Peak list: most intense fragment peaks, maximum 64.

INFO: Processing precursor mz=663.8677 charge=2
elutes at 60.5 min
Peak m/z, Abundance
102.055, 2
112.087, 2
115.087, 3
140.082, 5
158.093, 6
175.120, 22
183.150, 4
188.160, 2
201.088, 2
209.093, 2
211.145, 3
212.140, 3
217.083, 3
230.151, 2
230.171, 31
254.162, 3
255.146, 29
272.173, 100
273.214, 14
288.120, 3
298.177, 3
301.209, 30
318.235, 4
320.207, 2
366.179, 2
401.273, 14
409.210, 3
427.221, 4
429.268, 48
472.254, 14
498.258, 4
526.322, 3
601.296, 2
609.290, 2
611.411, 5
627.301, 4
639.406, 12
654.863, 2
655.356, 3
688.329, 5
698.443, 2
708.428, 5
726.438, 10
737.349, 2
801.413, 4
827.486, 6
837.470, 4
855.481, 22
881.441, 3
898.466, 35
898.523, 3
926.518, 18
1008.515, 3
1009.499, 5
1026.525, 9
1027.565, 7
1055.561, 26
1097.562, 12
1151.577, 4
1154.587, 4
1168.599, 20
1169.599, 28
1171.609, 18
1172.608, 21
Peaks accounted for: 102.06: imm. E, 112.09: imm. R-NH3, 158.09: y1-NH3, 175.12: y1, 183.15: internal PL-CO, 201.09: internal EA, 211.15: internal PL, 217.08: internal SE, 230.17: whole tag, 254.16: y2-H2O, 255.15: y2-NH3, 272.17: y2, 273.21: a1, 288.12: internal SEA, 298.18: internal PLS, 301.21: b1, 401.27: a2, 427.22: internal PLSE, 429.27: b2, 472.25: y4, 498.26: internal PLSEA, 526.32: b3, 601.30: y5, 611.41: a4, 627.30: internal PLSEAE, 639.41: b4, 654.86: p-H2O^2, 655.36: p-NH3^2, 688.33: y6, 698.44: a5, 708.43: b5-H2O, 726.44: b5, 801.41: y7, 827.49: a6, 837.47: b6-H2O, 855.48: b6, 881.44: y8-NH3, 898.47: y8, 898.52: a7, 926.52: b7, 1008.52: y9-H2O, 1009.50: y9-NH3, 1026.53: y9, 1027.57: a8, 1055.56: b8
Top candidate: [TMT6plex]-AQPLSEAEPR (near certain)
Chemical formula: C54[13C]4H96N15[15N]O19
Calculated mass: 1325.7142 Da
Error: +5.0 ppm
Intensity explained: 79%
Bonds covered: 9 of 9
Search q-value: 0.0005
From protein: DUF3786 domain-containing protein (Dhaf_1269, B8G1B1)
Position in protein: 81-90
Organism: Desulfitobacterium hafniense
Measured neutral mass: 1325.721 Da
Residues whose order the peaks leave open: none

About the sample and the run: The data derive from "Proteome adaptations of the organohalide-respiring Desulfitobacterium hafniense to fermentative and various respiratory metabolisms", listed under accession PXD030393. The sample was prepared from Desulfitobacterium hafniense DCB-2. Sample conditions: strain: DCB-2; material: cells; extract: OFF-Gel peptide fraction; fraction: 02. Proteolysis was carried out with trypsin. Recorded with HCD fragmentation (instrument: Orbitrap Fusion Lumos).